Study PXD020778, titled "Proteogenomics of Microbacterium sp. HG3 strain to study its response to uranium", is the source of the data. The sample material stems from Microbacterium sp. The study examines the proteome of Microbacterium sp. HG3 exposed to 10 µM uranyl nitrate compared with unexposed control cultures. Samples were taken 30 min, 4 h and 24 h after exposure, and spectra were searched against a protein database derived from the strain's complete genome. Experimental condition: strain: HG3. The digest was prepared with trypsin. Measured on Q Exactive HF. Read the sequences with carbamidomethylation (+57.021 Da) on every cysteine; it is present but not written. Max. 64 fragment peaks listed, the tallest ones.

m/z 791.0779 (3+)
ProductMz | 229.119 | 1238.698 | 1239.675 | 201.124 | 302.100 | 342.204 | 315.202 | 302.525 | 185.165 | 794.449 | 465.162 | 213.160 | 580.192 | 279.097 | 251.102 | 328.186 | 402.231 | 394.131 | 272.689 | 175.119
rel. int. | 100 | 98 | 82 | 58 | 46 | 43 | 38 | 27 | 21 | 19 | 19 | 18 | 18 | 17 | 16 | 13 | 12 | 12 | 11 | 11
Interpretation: IDIVDYDADLPTFVAHALSPAK
Assignment confidence: highly likely
Elemental formula: C109H167N25O34 | Precursor mass error: +0.5 ppm | Matched intensity: 76% | Backbone bonds with an ion: 6 of 21 | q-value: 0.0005 | From protein: Transcription termination factor NusA (nusA, A0ACD4B228) | Position in protein: 252-273 | Observed mass: 2370.212 Da
Assigned peaks:
185.17 → IV-CO internal
201.12 → a2
213.16 → IV internal
229.12 → b2
251.10 → DY-CO internal
279.10 → DY internal
302.10 → DAD internal
315.20 → y3
328.19 → DIV internal
342.20 → b3
402.23 → y4
465.16 → DYDA internal
794.45 → y8
1238.70 → y12